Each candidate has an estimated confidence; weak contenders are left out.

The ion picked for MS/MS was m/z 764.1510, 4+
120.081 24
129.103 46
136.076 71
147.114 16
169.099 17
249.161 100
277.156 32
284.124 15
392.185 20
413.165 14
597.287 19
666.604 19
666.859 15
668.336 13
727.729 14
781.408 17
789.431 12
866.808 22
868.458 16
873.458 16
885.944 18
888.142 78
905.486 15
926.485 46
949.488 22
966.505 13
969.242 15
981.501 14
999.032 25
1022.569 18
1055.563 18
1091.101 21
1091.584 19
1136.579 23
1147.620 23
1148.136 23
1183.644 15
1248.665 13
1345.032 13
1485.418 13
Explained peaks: 147.114 = y1 +K, 1136.579 = y10, 949.488 = y17^2+, 1055.563 = y19^2+ +LV, 727.729 = y20^3+ +A, 1147.620 = y21^2+ +L, 888.142 = y25^3+, 926.485 = y26^3+ +D, 277.156 = b2 +LY, 392.185 = b3 +D, 129.103 = y1-H2O, 249.161 = a2, 169.099 = int(PA), 284.124 = int(DPA), 120.081 = Imm-F, 136.076 = Imm-Y
Proposed peptide: LYDPAEALALVKEM[+15.9949]ASAKFDETVEVAVK - 90%
Chemical formula: C137H221N31O45S
Mass error: +2.3 ppm
Share of listed intensity explained: 59%
Protein match: Large ribosomal subunit protein uL1 (rplA, A0A1M6LZI2)

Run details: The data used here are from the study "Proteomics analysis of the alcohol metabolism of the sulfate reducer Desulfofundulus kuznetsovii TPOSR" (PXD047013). The biological source of the sample is Desulfofundulus sp. TPOSR. Sample conditions: strain: TPOSR (DSM 110707); genome: GCF_011393055.1; material: cells; treatment: lactate (20 mM) as electron donor; time: mid-exponential phase. Peptides were generated by digestion with trypsin. The mass spectrometer used was Orbitrap Exploris 480, with HCD as the fragmentation method.